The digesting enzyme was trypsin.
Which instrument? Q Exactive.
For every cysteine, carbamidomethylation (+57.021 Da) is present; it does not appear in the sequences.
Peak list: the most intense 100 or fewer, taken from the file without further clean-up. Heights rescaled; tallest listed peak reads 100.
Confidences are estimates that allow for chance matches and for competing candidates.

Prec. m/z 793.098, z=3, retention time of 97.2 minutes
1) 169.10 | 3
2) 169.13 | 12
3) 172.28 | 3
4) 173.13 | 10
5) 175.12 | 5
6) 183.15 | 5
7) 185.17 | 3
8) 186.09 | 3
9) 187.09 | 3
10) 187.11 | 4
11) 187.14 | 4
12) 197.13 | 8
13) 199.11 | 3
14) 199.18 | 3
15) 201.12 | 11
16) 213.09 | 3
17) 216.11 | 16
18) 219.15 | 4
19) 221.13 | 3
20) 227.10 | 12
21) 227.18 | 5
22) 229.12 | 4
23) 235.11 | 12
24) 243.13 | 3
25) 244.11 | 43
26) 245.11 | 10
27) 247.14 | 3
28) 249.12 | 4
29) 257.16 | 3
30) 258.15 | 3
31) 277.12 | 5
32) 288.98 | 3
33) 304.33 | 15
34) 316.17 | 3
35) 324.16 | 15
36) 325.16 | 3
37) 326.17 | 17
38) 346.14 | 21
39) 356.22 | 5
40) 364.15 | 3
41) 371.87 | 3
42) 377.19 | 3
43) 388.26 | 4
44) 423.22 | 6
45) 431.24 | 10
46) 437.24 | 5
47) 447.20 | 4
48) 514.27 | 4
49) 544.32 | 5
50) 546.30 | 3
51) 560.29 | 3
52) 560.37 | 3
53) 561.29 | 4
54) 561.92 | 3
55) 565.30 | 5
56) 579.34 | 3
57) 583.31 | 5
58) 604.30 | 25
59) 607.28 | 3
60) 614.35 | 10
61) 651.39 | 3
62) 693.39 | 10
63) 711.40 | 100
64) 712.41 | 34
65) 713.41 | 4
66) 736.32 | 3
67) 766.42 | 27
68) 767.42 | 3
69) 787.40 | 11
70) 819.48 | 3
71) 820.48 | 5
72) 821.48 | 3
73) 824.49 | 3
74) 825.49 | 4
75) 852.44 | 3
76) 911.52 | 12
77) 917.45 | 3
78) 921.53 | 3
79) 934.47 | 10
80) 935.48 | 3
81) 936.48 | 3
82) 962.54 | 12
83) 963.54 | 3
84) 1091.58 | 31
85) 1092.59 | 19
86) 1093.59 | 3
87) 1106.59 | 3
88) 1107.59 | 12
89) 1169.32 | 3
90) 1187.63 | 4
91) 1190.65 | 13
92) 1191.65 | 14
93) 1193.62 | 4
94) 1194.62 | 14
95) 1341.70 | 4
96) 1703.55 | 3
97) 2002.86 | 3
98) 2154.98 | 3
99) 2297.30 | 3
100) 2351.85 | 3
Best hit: unidentified
Precursor neutral mass: 2376.272 Da